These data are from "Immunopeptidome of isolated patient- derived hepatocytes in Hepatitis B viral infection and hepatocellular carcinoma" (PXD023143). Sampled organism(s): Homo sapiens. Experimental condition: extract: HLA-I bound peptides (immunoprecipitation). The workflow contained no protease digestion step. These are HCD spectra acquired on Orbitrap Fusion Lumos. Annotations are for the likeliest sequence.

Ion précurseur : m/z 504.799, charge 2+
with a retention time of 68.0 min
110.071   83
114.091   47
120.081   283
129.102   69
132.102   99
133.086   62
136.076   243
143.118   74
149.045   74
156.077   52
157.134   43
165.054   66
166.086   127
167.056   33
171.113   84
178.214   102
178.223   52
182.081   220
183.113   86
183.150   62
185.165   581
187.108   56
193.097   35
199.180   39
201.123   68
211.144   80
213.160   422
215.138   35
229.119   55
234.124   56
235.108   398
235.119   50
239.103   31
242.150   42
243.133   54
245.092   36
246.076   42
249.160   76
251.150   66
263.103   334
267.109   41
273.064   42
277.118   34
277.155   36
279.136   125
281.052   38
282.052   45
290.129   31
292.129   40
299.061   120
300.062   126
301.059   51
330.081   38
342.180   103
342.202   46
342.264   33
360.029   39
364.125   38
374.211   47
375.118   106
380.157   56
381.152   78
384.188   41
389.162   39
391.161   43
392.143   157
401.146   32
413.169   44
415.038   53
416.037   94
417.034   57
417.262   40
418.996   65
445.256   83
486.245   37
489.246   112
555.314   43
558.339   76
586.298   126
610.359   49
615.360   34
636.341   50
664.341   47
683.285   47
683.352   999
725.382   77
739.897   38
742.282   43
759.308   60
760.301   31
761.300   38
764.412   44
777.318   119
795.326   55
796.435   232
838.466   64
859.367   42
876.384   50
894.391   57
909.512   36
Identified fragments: immonium H (110.071); immonium Y (136.076); y1 (182.081); a2 (185.165); b2 (213.160); y2 (239.103); y6++ (342.180); internal IPPH (445.256); y4 (489.246); y5 (586.298); y6 (683.352); y7 (796.435); y8 (909.512)
Best match: VIIPPHLGY
Reliability: almost certain, 99%
Modifications: none; Calculated mass: 1007.5804 Da; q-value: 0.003